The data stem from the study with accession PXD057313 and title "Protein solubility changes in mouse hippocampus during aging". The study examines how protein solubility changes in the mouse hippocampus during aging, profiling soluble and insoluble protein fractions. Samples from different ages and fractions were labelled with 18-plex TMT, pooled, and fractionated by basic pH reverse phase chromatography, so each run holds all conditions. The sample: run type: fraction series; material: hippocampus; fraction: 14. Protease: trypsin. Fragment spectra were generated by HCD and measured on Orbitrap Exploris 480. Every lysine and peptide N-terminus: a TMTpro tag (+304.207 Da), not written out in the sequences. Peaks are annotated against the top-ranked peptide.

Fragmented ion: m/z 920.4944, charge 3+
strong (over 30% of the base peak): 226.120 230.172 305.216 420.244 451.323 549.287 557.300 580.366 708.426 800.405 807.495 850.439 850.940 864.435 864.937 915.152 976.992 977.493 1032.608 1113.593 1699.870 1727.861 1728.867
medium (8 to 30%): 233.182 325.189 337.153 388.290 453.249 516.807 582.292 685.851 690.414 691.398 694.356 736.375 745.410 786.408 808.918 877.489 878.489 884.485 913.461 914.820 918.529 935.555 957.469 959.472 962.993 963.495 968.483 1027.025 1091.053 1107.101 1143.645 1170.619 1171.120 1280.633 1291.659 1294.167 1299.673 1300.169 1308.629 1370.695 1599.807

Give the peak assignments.
y1 at 451.323 | y2 at 580.366 | y3 at 708.426 | y4 at 807.495 | y5 at 935.555 | y6 at 1032.608 | y6++ at 516.807 | y17++ at 1170.619 | b1 at 420.244 | b2 at 549.287 | b4 at 745.410 | b7 at 1113.593 | b7++ at 557.300 | b9 at 1370.695 | b9++ at 685.851 | b10++ at 736.375 | b11 at 1599.807 | b11++ at 800.405 | b12 at 1727.861 | b12++ at 864.435 | b14++ at 976.992 | y3-H2O at 690.414 | y3-NH3 at 691.398 | y5-NH3 at 918.529 | y7-NH3 at 1143.645 | b5-NH3 at 884.485 | b14-NH3++ at 968.483 | a12 at 1699.870 | p-NH3+++ at 914.820 | int(QP) at 226.120 | int(PQV) at 325.189 | int(QPQV) at 453.249 | int(PQVQE) at 582.292 | whole tag at 305.216 | b12++ M+1 at 864.937 | p-NH3+++ M+1 at 915.152 | b14++ M+1 at 977.493 | y17++ M+1 at 1171.120 | b12 M+1 at 1728.867

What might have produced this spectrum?
DEPVRPDQETQQPQVQEK
Estimated confidence: high, 99%

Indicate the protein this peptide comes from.
TP53-binding protein 1 (Tp53bp1, P70399), residues 832 to 849 (shared; other genes: 1).

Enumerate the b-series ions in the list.
b1, b2, b4, b7, b9, b10, b11, b12 and b14.